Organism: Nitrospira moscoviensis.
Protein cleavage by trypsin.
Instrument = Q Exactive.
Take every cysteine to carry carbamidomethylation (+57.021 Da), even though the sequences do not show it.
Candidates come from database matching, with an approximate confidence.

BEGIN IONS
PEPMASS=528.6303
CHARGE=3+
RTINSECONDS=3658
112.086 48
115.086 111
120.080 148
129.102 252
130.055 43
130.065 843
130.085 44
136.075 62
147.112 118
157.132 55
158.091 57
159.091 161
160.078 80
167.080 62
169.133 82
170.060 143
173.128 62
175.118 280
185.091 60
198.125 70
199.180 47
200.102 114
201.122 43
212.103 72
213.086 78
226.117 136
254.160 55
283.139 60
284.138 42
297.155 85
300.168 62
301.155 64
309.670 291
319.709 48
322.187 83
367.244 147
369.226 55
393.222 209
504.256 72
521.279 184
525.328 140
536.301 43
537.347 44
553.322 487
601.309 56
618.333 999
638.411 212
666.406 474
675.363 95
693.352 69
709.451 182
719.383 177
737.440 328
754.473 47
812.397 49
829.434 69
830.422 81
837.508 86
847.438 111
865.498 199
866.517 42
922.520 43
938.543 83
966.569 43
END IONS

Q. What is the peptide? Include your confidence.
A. RPLWLAQTPQAFR (prob. 99%)

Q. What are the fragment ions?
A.
618.33 y5
553.32 b4
666.41 b5
737.44 b6
309.67 y5^2+
175.12 y1
638.41 a5
393.22 y3
865.50 b7
521.28 y4
709.45 a6
719.38 y6
159.09 imm W
120.08 imm F
367.24 b3
525.33 a4
226.12 internal-PQ
200.10 internal-AQ
847.44 y7
837.51 a7
297.16 internal-PQA
322.19 y2
830.42 y7-NH3
504.26 y4-NH3
198.13 internal-PQ-CO
829.43 y7-H2O
301.16 y5-NH3^2+
300.17 internal-LW
158.09 y1-NH3
601.31 y5-NH3
369.23 b6^2+
254.16 b2
112.09 imm R-NH3
536.30 b4-NH3

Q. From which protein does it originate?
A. 2-C-methyl-D-erythritol 4-phosphate cytidylyltransferase (ispD, A0A0K2GGX3), residues 141 to 153.